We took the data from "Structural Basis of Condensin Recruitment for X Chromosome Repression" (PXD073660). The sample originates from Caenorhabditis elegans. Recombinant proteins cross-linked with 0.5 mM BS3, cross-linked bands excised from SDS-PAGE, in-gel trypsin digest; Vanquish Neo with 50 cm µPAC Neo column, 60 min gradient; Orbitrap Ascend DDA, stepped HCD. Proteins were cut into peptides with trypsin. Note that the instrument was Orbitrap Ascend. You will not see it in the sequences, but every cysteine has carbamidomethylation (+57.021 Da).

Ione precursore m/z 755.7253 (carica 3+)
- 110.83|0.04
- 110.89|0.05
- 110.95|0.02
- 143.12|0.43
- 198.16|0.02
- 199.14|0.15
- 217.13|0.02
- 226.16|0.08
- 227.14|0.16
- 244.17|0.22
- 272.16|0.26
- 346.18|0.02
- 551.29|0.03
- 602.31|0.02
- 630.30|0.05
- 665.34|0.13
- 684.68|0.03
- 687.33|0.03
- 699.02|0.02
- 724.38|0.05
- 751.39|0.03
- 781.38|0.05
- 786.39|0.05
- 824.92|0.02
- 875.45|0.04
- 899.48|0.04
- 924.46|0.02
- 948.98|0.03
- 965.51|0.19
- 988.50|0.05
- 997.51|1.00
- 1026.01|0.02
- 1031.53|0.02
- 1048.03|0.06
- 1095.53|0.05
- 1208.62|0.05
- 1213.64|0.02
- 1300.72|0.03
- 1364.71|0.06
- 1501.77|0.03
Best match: not identified